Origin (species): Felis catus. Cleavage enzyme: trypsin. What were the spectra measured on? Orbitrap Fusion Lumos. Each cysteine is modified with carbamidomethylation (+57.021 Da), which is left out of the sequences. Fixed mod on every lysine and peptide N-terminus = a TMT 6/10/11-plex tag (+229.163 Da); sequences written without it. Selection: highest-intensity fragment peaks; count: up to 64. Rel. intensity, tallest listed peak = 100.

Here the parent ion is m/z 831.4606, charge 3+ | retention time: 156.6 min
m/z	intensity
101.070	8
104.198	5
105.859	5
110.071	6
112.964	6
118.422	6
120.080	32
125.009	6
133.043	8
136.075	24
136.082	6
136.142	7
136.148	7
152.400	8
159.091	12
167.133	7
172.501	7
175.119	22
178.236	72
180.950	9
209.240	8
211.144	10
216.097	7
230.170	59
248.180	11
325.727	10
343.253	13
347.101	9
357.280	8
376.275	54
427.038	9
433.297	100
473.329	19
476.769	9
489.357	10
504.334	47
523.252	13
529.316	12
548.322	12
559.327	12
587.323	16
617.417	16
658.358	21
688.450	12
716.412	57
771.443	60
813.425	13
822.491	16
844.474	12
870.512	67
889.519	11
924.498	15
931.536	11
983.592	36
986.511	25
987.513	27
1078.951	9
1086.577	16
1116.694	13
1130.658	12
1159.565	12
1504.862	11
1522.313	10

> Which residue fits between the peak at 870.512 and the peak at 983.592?
The residue matching the gap of 113.080 is leucine or isoleucine (L/I), residue mass 113.084.

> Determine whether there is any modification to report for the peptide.
No modification to report.

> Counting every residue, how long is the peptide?
20 residues in total.

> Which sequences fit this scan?
#1 DEIALVLFGTDGTENALAGK	near certain, 99%

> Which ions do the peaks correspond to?
y2 at 433.297, b6 at 870.512, b5 at 771.443, cleaved tag at 230.170, y1 at 376.275, y3 at 504.334, b7 at 983.592, F immonium at 120.080, b4 at 658.358, b3 at 587.323, y4 at 617.417, b8 at 1130.658, a3 at 559.327, y5 at 688.450, y7 at 931.536

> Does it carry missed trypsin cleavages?
Zero.